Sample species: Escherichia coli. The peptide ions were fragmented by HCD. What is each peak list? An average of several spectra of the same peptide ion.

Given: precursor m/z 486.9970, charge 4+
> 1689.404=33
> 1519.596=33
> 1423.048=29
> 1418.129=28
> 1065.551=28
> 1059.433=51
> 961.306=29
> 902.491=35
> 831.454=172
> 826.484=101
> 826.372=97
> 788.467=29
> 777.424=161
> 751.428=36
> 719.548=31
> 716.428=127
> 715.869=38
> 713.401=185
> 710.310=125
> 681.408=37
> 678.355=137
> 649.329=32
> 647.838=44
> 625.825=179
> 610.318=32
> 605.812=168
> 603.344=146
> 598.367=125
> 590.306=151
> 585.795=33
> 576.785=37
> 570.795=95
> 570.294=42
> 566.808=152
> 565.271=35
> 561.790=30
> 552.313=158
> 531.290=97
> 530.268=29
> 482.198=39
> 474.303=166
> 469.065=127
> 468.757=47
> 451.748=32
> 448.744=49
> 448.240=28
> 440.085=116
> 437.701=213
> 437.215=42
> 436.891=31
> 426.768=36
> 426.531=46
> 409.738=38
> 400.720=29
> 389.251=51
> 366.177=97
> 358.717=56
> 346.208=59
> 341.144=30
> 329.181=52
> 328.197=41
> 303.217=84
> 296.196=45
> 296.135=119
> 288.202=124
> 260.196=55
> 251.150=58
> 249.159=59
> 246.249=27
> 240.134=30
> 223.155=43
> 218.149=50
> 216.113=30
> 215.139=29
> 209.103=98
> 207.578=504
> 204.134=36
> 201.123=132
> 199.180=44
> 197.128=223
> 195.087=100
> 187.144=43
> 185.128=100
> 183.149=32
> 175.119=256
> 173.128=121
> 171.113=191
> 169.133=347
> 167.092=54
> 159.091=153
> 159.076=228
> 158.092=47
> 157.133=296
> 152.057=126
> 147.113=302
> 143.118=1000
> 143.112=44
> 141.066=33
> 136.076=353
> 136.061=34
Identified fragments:
* 147.11 = y1 +K
* 218.15 = y2 +A
* 346.21 = y3 +Q
* 474.30 = y4 +K
* 603.34 = y5 +E
* 716.43 = y6 +L
* 358.72 = y6++
* 831.45 = y7 +D
* 902.49 = y8 +A
* 451.75 = y8++
* 1065.55 = y9 +Y
* 715.87 = y12++ +HID
* 530.27 = y14+++ +TG
* 171.11 = b2 +GI
* 201.12 = y2-NH3
* 328.20 = y3-H2O
* 329.18 = y3-NH3
* 143.12 = a2
* 296.14 = internal TGH
* 366.18 = internal HID
* 136.08 = imm. Y
Proposed sequence: GIDATGHIDYADLEKQAK [0.99]
PTMs: none; From protein: Serine hydroxymethyltransferase (glyA, P0A825); Position in protein: 146-163